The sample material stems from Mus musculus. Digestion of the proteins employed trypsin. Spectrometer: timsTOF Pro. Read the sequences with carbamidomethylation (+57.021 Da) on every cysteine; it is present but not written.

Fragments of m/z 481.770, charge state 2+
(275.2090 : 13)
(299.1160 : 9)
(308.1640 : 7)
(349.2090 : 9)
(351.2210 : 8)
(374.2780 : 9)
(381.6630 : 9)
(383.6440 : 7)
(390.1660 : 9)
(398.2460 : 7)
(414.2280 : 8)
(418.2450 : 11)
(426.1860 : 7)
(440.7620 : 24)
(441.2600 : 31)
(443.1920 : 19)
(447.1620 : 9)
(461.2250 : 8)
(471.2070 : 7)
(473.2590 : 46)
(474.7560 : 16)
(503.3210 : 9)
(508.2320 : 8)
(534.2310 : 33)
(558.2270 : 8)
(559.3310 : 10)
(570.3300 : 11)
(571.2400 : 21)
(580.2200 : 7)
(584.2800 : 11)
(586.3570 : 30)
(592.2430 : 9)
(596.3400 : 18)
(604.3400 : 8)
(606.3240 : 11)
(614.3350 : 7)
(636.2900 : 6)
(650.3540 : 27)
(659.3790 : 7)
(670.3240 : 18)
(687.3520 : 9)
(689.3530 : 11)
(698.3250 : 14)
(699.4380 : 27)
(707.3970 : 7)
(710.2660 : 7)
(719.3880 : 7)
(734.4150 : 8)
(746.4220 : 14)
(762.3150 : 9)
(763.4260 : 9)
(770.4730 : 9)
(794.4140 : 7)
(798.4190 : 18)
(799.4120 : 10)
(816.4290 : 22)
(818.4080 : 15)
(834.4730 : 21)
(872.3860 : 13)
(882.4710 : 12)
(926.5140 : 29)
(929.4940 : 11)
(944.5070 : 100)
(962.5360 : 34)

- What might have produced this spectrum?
  QALM(ox)EVKK
Est. probability: 0.99

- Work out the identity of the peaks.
  275.2090 = y2+, 374.2780 = y3+, 443.1920 = b4-NH3+, 473.2590 = prec-NH3++, 503.3210 = y4+, 586.3570 = y5-CH4SO+, 650.3540 = y5+, 670.3240 = b6-H2O+, 699.4380 = y6-CH4SO+, 746.4220 = y6-NH3+, 763.4260 = y6+, 770.4730 = y7-CH4SO+, 798.4190 = b7-H2O+, 799.4120 = b7-NH3+, 816.4290 = b7+, 834.4730 = y7+, 962.5360 = prec+

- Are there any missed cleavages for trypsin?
  Count: 1. Location: after K7.

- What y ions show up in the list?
  y2, y3, y4, y5, y6 and y7.

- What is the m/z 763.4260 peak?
  m/z 763.4260 represents y6+, namely the last 6 residues (LMEVKK), charge 1+.